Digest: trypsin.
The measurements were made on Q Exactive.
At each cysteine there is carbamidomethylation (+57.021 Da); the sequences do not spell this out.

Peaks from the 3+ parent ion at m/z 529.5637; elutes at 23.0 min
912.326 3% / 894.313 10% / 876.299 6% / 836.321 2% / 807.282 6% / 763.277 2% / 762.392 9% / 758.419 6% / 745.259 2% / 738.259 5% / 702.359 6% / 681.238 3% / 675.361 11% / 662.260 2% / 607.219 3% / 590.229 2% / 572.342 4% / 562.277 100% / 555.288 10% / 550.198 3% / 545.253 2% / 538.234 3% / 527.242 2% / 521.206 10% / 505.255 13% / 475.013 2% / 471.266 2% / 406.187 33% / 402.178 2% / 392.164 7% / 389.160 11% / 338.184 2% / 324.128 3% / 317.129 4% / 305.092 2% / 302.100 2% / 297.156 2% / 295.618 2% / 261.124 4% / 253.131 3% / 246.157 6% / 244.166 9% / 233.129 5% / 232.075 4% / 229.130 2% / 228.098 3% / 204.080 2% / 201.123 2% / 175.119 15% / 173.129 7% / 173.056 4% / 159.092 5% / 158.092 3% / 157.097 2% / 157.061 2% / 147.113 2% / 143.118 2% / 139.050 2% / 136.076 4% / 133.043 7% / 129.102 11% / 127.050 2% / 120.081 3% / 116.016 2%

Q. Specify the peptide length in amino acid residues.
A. Residues: 14.

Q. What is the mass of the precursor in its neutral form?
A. 1585.669 Da, i.e. (m/z − 1.00728) × 3.

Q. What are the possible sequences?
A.
1. MPYECGSSLGVCAR, secure

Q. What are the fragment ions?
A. [(175.119, "y1"), (246.157, "y2"), (406.187, "y3"), (505.255, "y4"), (253.131, "y4^2"), (562.277, "y5"), (675.361, "y6"), (338.184, "y6^2"), (762.392, "y7"), (392.164, "b3"), (521.206, "b4"), (681.238, "b5"), (738.259, "b6"), (912.326, "b8"), (158.092, "y1-NH3"), (229.130, "y2-NH3"), (389.160, "y3-NH3"), (545.253, "y5-NH3"), (807.282, "b7-H2O"), (894.313, "b8-H2O"), (129.102, "internal GV-CO"), (157.097, "internal GV"), (173.129, "internal SL-CO"), (201.123, "internal SL"), (204.080, "internal CA-CO"), (232.075, "internal CA"), (233.129, "internal PY-CO"), (261.124, "internal PY"), (305.092, "internal CGS"), (317.129, "internal GVC"), (550.198, "internal PYEC"), (607.219, "internal PYECG"), (133.043, "imm. C(cam)"), (136.076, "imm. Y")]